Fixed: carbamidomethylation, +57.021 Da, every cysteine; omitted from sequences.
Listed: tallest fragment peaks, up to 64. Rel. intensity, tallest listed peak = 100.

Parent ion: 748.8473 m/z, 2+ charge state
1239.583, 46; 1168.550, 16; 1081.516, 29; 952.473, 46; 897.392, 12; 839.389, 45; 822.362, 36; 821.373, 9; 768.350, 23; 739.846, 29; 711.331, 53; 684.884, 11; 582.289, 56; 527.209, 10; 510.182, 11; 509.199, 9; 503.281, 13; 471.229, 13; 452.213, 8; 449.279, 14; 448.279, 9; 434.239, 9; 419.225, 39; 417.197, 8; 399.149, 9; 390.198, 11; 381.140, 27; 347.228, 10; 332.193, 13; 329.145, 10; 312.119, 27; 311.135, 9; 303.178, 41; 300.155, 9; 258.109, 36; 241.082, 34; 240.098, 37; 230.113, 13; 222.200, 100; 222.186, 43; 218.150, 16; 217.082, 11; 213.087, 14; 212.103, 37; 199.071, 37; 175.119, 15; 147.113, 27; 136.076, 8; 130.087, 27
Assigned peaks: 147.11 -> y1 +K | 218.15 -> y2 +A | 332.19 -> y3 +N | 419.23 -> y4 +S | 582.29 -> y5 +Y | 711.33 -> y6 +E | 839.39 -> y7 +Q | 952.47 -> y8 +L | 1081.52 -> y9 +E | 1168.55 -> y10 +S | 1239.58 -> y11 +A | 258.11 -> b2 +QE | 329.15 -> b3 +A | 130.09 -> y1-NH3 | 821.37 -> y7-H2O | 822.36 -> y7-NH3 | 240.10 -> b2-H2O | 241.08 -> b2-NH3 | 311.14 -> b3-H2O | 312.12 -> b3-NH3 | 399.15 -> b4-NH3 | 527.21 -> b5-H2O | 768.35 -> b7-H2O | 897.39 -> b8-H2O | 230.11 -> a2 | 739.85 -> precursor-H2O++ | 199.07 -> internal SE-H2O | 217.08 -> internal SE | 136.08 -> Y immonium
Match: QEASELQEYSNAK
Reliability: 99%
Other candidates: none
Chemical formula: C62H97N17O26
Theoretical neutral mass: 1495.6791 Da
Explained intensity: 65%
Backbone bonds with an ion: 11 of 12
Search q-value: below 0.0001
Precursor neutral mass: 1495.680 Da
Stretches of unproven order: Q1-E2

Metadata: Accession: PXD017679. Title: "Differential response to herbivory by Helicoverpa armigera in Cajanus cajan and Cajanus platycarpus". The sample originates from Cajanus cajan. The sample: material: leaf. The proteins had been digested by trypsin. MS used: Q Exactive HF.